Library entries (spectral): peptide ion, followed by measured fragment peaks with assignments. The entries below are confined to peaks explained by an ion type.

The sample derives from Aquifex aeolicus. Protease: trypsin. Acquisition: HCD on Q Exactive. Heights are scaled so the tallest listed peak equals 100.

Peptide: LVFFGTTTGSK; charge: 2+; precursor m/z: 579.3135
185.165 = 98 = a2+
213.160 = 53 = b2+
267.149 = 29 = internal-FF-CO
291.166 = 6 = y3+
295.144 = 5 = internal-FF
360.228 = 7 = b3+
392.213 = 13 = y4+
493.260 = 10 = y5+
594.310 = 10 = y6+
633.322 = 8 = y7-H2O+
651.331 = 77 = y7+
798.399 = 53 = y8+
927.456 = 9 = y9-H2O+
945.468 = 100 = y9+
How sure: high, 99%

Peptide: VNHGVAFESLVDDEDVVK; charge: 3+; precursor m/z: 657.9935
171.113 = 10 = internal-VA
173.129 = 11 = y3++
201.124 = 8 = internal-SL
246.181 = 17 = y2+
277.118 = 7 = internal-FE
345.249 = 7 = y3+
408.200 = 8 = b4+
460.279 = 7 = y4+
462.221 = 10 = b9-H2O++
471.226 = 6 = b9++
475.130 = 17 = internal-DDED
507.267 = 22 = b5+
578.304 = 23 = b6+
589.317 = 10 = y5+
626.302 = 6 = b12-NH3++
704.346 = 25 = y6+
725.372 = 22 = b7+
819.372 = 100 = y7+
854.414 = 17 = b8+
918.441 = 76 = y8+
923.435 = 42 = b9-H2O+
941.445 = 30 = b9+
1031.521 = 10 = y9+
1036.522 = 16 = b10-H2O+
1054.531 = 12 = b10+
1118.556 = 13 = y10+
How sure: high, 99%

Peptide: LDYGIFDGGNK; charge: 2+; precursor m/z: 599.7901
201.124 = 47 = a2+
221.092 = 12 = internal-YG
229.118 = 47 = b2+
261.157 = 12 = y2+
375.198 = 50 = y4+
431.193 = 11 = b4-H2O+
490.223 = 37 = y5+
637.293 = 100 = y6+
807.398 = 90 = y8+
970.462 = 66 = y9+
1085.484 = 36 = y10+
How sure: high, 99%

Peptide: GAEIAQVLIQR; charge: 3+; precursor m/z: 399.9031
157.133 = 6 = internal-IA-CO
175.119 = 27 = y1+
185.128 = 4 = internal-IA
200.103 = 17 = internal-AQ
208.634 = 4 = y3++
215.139 = 18 = internal-EI-CO
242.149 = 4 = internal-IQ
243.133 = 5 = internal-EI
258.108 = 22 = b3+
265.176 = 4 = y4++
286.151 = 15 = y2-NH3+
299.171 = 5 = internal-AQV
303.177 = 37 = y2+
313.187 = 8 = internal-IAQ
343.198 = 6 = a4+
371.191 = 12 = b4+
414.235 = 6 = a5+
416.261 = 100 = y3+
424.218 = 6 = b5-H2O+
442.229 = 19 = b5+
512.319 = 3 = y4-NH3+
529.346 = 81 = y4+
570.291 = 8 = b6+
628.413 = 38 = y5+
669.359 = 5 = b7+
739.446 = 8 = y6-NH3+
756.470 = 10 = y6+
827.510 = 14 = y7+
How sure: high, 99%